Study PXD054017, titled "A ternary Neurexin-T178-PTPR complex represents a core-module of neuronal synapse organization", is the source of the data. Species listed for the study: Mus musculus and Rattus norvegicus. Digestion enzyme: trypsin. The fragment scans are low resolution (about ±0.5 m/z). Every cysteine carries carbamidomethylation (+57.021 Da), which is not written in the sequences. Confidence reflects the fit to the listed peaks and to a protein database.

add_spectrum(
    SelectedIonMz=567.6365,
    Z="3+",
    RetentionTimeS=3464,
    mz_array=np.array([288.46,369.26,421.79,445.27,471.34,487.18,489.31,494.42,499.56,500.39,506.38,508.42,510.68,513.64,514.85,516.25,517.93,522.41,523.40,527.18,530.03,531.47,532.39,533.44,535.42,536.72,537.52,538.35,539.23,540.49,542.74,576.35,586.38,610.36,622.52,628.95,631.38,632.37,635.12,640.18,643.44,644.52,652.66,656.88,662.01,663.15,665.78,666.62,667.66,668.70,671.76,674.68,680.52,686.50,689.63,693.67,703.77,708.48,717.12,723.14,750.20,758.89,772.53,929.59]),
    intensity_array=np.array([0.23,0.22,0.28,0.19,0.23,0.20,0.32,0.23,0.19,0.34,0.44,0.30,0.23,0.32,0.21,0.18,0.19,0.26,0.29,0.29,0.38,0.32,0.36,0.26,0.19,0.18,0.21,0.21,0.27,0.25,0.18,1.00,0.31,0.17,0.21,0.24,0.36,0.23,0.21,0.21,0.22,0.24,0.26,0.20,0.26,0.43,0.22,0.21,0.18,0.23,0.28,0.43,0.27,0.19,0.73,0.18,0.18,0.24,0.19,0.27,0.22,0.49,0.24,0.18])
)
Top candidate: ALPYLQQDPVSGLSGR, probability 0.90
Error: -1.0 ppm; Backbone bonds with an ion: 7 of 15; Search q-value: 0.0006; Observed mass: 1699.888 Da; Residues the ladder does not order: A1-L2, P3-Y4, L5-Q6, Q7-D8, G12-R16
Fragment assignments:
576.35: y6
758.89: y14++
513.64: b9++
489.31: y5
508.42: y10++
628.95: y12++
772.53: y8
445.27: b4
686.50: b6
929.59: b8